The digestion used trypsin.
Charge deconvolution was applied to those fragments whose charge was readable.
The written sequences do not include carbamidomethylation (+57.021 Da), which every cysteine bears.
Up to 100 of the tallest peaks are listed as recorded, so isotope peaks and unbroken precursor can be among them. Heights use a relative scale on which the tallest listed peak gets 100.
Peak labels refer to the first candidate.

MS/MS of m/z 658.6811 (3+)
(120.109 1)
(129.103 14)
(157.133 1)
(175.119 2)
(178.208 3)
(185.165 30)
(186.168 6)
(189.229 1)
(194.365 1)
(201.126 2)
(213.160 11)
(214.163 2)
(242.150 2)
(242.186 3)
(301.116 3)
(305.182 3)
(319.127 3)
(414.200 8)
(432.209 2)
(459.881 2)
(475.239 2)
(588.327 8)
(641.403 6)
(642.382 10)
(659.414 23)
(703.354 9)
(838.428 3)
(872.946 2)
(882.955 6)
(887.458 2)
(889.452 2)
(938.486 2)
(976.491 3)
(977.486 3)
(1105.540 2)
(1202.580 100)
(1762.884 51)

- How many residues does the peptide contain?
  Its length is 18 residues.

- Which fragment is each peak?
  175.119: y(1)+ +R
475.239: y(3)+ +WN
588.327: y(4)+ +I
703.354: y(5)+ +D
889.452: y(7)+ +SV
976.491: y(8)+ +S
1105.540: y(9)+ +E
1202.580: y(10)+ +P
213.160: b(2)+ +VL
872.946: y(16)-NH3++
185.165: a(2)+
201.126: int(LS)
242.186: int(LK)
319.127: int(SSGS)
186.168: a(2)+ iso1
214.163: b(2)+ iso1
977.486: y(8)+ iso1

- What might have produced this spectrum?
  VLSSGSLKPESSVDIWNR
ID confidence: 0.99

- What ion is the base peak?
  What appears at m/z 1202.580 is y(10)+, namely the last 10 residues (PESSVDIWNR), charge 1+.